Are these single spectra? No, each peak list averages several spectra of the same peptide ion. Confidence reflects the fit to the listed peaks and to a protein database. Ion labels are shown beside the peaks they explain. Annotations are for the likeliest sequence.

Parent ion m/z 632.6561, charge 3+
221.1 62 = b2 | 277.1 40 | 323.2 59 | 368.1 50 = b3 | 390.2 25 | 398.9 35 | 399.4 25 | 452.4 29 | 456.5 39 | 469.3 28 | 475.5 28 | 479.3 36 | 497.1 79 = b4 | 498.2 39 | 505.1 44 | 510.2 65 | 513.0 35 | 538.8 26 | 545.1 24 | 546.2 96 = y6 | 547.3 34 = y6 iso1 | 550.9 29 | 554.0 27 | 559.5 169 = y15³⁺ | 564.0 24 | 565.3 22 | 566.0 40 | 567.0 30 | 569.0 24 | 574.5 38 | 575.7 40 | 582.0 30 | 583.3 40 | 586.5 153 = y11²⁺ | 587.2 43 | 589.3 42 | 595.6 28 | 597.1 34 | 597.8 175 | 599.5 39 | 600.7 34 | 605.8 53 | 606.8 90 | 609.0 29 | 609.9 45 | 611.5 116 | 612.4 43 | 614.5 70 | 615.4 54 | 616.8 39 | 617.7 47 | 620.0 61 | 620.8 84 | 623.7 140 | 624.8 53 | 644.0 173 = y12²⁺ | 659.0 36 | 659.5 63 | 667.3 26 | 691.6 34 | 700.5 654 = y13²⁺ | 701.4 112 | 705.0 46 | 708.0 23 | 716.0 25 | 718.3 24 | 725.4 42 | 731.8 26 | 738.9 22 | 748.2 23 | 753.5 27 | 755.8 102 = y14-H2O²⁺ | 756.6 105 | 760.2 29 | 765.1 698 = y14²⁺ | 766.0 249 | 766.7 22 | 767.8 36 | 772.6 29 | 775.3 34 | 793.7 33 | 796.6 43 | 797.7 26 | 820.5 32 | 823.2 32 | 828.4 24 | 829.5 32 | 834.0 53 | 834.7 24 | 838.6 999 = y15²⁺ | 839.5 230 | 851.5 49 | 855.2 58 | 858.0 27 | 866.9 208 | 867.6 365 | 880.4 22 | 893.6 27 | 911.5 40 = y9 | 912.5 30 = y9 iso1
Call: YGFEIDFIDHIASGIAK, near certain, 99%
Modifications: none | Formula: C89H130N20O26 | Share of listed intensity explained: 42% | Backbone bonds with an ion: 7 of 16 | Protein: Uncharacterized protein C115.02c (SPBC115.02c, O42895) | Protein positions: 172-188 | Order not fixed by the main ion series: Y1-G2, F7-I8, D9-I11, A12-K17

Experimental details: The origin of the sample is Schizosaccharomyces pombe. Dissociation method: CID. Fragment masses are of low resolution, good to about 0.5 m/z.